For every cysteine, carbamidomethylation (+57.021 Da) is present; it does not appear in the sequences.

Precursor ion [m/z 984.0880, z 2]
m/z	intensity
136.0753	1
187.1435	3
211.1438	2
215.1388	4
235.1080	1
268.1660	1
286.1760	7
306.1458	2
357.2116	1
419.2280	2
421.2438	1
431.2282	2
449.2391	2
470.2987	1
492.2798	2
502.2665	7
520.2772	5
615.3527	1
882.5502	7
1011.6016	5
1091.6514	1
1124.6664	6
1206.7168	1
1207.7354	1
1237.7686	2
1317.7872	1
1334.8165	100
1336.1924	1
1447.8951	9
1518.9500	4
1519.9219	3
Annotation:
- 882.5502: y8
- 1011.6016: y9 +E
- 1124.6664: y10 +I
- 1237.7686: y11 +I
- 1334.8165: y12 +P
- 1447.8951: y13 +L
- 1518.9500: y14 +A
- 215.1388: b2 +TL
- 286.1760: b3 +A
- 449.2391: b4 +Y
- 520.2772: b5 +A
- 1317.7872: y12-NH3
- 268.1660: b3-H2O
- 431.2282: b4-H2O
- 502.2665: b5-H2O
- 615.3527: b6-H2O
- 187.1435: a2
- 421.2438: a4
- 492.2798: a5
- 211.1438: internal-LP
- 235.1080: internal-AY
- 306.1458: internal-AYA
- 419.2280: internal-LAYA
- 136.0753: immonium Y
Proposed sequence: TLAYALPIIEGLQAIRPK
Posterior probability: 99%
Modified residues: none
Mass error: -0.0 ppm
Cleavages seen: 9 of 17
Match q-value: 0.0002
Observed mass: 1966.161 Da
Order taken from the database: T1-L2, G11-K18

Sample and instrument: The study covers Spodoptera frugiperda and Trichoplusia ni. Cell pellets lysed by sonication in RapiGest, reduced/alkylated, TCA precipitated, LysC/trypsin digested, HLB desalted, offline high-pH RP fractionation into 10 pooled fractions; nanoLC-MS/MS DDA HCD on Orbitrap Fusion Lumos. Conditions of this sample: strain: High Five; material: cells; extract: tryptic peptides, high pH reversed-phase prefractionated; method: MaxQuant Andromeda peak list, HCD FTMS. Enzyme: trypsin. Peaks come from MaxQuant's processed lists, in which most multiply charged fragments are given as 1+.